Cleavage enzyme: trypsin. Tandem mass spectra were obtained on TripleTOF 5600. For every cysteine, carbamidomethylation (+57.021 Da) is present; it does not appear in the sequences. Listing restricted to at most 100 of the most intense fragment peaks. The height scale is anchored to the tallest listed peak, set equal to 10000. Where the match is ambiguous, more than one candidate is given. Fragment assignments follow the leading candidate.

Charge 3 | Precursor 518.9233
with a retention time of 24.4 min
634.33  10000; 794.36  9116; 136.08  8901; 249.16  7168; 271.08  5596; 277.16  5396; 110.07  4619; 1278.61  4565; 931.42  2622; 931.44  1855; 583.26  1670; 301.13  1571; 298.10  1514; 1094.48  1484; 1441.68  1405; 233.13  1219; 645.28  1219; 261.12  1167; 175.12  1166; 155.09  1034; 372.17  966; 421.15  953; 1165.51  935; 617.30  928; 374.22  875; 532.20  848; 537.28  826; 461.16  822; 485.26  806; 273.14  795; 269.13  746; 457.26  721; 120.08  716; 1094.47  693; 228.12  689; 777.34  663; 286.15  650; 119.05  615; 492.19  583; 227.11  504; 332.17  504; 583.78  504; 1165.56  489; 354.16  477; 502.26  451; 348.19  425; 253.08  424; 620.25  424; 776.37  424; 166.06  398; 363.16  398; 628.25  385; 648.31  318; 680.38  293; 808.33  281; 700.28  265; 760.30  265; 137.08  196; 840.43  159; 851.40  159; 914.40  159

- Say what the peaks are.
  - y1, 175.12
- y3, 374.22
- y4, 537.28
- y5, 634.33
- y6, 794.36
- y7, 931.42
- y8, 1094.48
- y9, 1165.51
- y9++, 583.26
- y10, 1278.61
- y11, 1441.68
- b2, 277.16
- y2-NH3, 286.15
- y5-NH3, 617.30
- y6-NH3, 777.34
- y7-NH3, 914.40
- a2, 249.16
- PY-CO internal, 233.13
- PY internal, 261.12
- YH-CO internal, 273.14
- HC internal, 298.10
- YH internal, 301.13
- YLA internal, 348.19
- AYH internal, 372.17
- YHC internal, 461.16
- CPYA internal, 492.19
- AYHC internal, 532.20
- immonium H, 110.07
- immonium Y, 136.08

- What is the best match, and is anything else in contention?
  #1 LYLAYHCPYAQR (99%)